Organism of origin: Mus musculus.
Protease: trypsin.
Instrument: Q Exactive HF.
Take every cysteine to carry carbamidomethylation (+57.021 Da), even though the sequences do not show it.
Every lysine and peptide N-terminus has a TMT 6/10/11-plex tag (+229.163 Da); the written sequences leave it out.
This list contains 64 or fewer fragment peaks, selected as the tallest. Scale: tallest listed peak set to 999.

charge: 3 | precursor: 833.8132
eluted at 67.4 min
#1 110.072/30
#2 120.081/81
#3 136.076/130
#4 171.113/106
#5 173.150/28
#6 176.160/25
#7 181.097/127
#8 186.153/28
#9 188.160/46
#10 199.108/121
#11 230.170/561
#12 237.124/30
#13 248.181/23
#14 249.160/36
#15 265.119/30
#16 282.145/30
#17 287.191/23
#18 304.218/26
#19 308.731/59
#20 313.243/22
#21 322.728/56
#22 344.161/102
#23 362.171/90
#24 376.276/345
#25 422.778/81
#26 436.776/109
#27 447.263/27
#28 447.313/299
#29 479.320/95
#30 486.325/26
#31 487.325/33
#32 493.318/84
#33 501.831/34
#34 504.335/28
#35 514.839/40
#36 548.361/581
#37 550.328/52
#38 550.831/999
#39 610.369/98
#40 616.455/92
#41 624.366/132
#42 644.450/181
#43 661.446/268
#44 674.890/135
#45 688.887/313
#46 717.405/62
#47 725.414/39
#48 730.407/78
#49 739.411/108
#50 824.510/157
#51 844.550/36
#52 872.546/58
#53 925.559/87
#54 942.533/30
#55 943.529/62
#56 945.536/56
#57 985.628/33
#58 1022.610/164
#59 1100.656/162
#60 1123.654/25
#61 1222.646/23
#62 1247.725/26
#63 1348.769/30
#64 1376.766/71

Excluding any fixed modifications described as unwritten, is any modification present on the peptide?
No, none to report.

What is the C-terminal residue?
Lysine (K).

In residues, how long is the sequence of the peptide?
It contains 16 residues.

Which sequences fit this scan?
GKPMLDFETPTYITAK (prob. 99%)

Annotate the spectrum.
m/z 550.831: b6^2
m/z 548.361: y3
m/z 230.170: intact tag
m/z 376.276: y1
m/z 688.887: b8^2
m/z 447.313: y2
m/z 661.446: y4
m/z 644.450: b2
m/z 1022.610: y7
m/z 1100.656: b6
m/z 824.510: y5
m/z 624.366: b7^2
m/z 136.076: immonium Y
m/z 181.097: int(TP-18)
m/z 199.108: int(TP)
m/z 436.776: b4^2
m/z 739.411: b9^2
m/z 171.113: int(TP-28)
m/z 344.161: int(PTY-18)
m/z 616.455: a2
m/z 362.171: int(PTY)
m/z 925.559: y6
m/z 493.318: b5^2
m/z 120.081: immonium F
m/z 730.407: b9-18^2
m/z 1376.766: b8
m/z 872.546: b4
m/z 322.728: b2^2
m/z 844.550: a4
m/z 985.628: b5
m/z 265.119: int(TY)
m/z 1348.769: a8
m/z 237.124: int(TY-28)
m/z 1247.725: b7
m/z 1123.654: y8
m/z 287.191: b1

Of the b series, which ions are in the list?
b1, b2, b4, b5, b6, b7, b8 and b9.

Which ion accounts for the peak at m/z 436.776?
It is b4^2 at m/z 436.776: the first 4 residues (GKPM), charge 2+.

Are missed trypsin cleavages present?
There are none.